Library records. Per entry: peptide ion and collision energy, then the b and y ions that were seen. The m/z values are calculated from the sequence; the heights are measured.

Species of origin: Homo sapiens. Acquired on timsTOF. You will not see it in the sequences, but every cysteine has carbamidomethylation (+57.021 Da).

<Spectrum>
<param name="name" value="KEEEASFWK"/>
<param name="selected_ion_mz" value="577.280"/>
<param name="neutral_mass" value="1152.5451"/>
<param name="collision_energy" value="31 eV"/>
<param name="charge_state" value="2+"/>
<moz>333.192 387.187 480.261 516.230 567.293 587.267 638.330 674.299 767.372 821.368 896.415 1007.447 1025.457</moz>
<intensity>65 92 79 97 25 57 96 100 23 77 22 100 43</intensity>
<assignment>"y2" "b3" "y3" "b4" "y4" "b5" "y5" "b6" "y6" "b7" "y7" "b8" "y8"</assignment>
</Spectrum>

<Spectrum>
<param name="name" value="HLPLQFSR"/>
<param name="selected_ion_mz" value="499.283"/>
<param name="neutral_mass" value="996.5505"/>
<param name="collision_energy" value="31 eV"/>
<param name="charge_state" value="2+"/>
<moz>251.150 262.151 461.287 537.278 589.346 650.362 736.414 747.415 860.499</moz>
<intensity>13 15 16 19 7 19 5 100 12</intensity>
<assignment>"b2" "y2" "b4" "y4" "b5" "y5" "b6" "y6" "y7"</assignment>
</Spectrum>

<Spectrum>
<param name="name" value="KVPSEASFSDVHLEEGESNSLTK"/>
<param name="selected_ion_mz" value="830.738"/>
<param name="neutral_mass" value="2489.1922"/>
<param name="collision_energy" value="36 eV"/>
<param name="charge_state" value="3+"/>
<moz>562.320 642.815 649.352 699.357 721.860 763.878 835.416 846.436 964.458 1048.495 1065.485 1083.495 1132.022</moz>
<intensity>51 58 58 49 88 98 25 41 45 100 47 22 29</intensity>
<assignment>"y5" "b12(2+)" "y6" "b13(2+)" "y13(2+)" "b14(2+)" "y8" "b8" "y9" "b10" "b20(2+)" "y20(2+)" "y21(2+)"</assignment>
</Spectrum>

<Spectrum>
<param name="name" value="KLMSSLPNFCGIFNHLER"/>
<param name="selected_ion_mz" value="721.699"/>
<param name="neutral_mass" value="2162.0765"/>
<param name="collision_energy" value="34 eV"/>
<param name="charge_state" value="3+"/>
<moz>408.212 436.239 493.264 554.305 646.814 660.375 668.347 703.835 752.362 815.416 852.420 871.471 928.500 961.456 985.521 994.990 1017.998 1018.539 1145.552 1235.591 1503.716</moz>
<intensity>68 66 80 37 35 78 45 65 87 66 43 100 53 47 17 99 43 39 41 34 35</intensity>
<assignment>"y6(2+)" "b8(2+)" "y8(2+)" "y4" "y10(2+)" "b6" "y5" "y11(2+)" "y12(2+)" "y6" "y14(2+)" "b8" "y7" "y16(2+)" "y8" "b17(2+)" "y17(2+)" "b9" "y9" "b11" "y12"</assignment>
</Spectrum>